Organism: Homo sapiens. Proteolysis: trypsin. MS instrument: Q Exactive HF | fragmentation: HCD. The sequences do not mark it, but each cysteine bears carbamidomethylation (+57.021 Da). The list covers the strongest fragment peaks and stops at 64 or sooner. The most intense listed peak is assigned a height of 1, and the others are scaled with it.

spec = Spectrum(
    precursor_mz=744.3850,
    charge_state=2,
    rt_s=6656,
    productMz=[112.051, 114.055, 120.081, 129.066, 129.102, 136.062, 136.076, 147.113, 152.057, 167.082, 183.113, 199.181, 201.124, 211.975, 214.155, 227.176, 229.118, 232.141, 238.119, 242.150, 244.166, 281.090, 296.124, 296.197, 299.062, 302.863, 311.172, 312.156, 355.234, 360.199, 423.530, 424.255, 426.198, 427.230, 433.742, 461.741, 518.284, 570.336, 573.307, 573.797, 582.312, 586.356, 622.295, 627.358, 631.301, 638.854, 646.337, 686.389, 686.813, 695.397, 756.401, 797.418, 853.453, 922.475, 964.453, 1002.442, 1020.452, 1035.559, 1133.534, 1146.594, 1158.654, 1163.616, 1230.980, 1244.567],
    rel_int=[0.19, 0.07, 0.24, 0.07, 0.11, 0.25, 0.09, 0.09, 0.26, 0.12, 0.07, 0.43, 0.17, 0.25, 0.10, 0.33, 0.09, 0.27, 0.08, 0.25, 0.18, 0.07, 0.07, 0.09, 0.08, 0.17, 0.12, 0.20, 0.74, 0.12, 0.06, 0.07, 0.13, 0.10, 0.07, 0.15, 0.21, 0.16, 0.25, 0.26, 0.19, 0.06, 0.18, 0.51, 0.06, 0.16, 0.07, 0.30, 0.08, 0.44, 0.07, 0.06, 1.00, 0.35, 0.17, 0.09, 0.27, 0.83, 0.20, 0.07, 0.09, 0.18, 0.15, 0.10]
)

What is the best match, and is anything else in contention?
ILQIS(+79.97)PEGPLQGR
Reliability: secure

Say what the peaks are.
853.453 y8
1035.559 y10-H3PO4
355.234 b3
627.358 y6
695.397 precursor-H3PO4^2
199.181 a2
922.475 y9-H3PO4
227.176 b2
232.141 y2
1020.452 y9
242.150 int LQ
518.284 y10-H3PO4^2
1133.534 y10
582.312 y11-H3PO4^2
622.295 y11-H2O^2
1163.616 y11-H3PO4
570.336 y5
638.854 y12-H3PO4^2
461.741 y9-H3PO4^2
360.199 y3
214.155 int LQ-CO
1244.567 y11-NH3
427.230 y8^2
1002.442 y9-H2O
1158.654 b11-H3PO4
756.401 y7
281.090 int IS(+79.97)
631.301 y11^2

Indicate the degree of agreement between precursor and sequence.
m/z (calc) = 744.3845; error = +0.6 ppm.

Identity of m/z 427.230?
The peak at m/z 427.230 comes from y8^2, that is, the last 8 residues (PEGPLQGR), charge 2+.